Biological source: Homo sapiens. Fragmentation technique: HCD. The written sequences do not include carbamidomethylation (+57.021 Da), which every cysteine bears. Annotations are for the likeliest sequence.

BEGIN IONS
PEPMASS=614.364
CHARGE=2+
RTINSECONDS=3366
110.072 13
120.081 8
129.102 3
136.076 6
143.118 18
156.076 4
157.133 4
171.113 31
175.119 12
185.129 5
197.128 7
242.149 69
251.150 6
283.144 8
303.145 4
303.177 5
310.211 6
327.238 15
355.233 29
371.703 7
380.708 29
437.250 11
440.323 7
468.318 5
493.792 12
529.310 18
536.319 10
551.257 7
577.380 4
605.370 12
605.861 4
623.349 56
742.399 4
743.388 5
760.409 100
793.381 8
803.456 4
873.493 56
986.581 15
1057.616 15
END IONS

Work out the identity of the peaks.
immonium H at 110.072, immonium F at 120.081, a2 at 143.118, internal LA-CO at 157.133, b2 at 171.113, y1 at 175.119, internal LA at 185.129, b3 at 242.149, internal LH at 251.150, y5-H2O^2+ at 303.177, a4 at 327.238, b4 at 355.233, y6-H2O^2+ at 371.703, y6^2+ at 380.708, y7^2+ at 437.250, a5 at 440.323, b5 at 468.318, y8^2+ at 493.792, y9^2+ at 529.310, y4 at 536.319, a6 at 577.380, b6 at 605.370, y5 at 623.349, y6-H2O at 742.399, y6-NH3 at 743.388, y6 at 760.409, y7 at 873.493, y8 at 986.581, y9 at 1057.616

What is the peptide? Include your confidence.
GLALLHSFTIR
Conf.: 99%

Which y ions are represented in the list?
y1, y4, y5, y6, y7, y8 and y9.

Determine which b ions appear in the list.
b2, b3, b4, b5 and b6.

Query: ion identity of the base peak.
Peak at m/z 760.409, assigned y6: the last 6 residues (HSFTIR), charge 1+.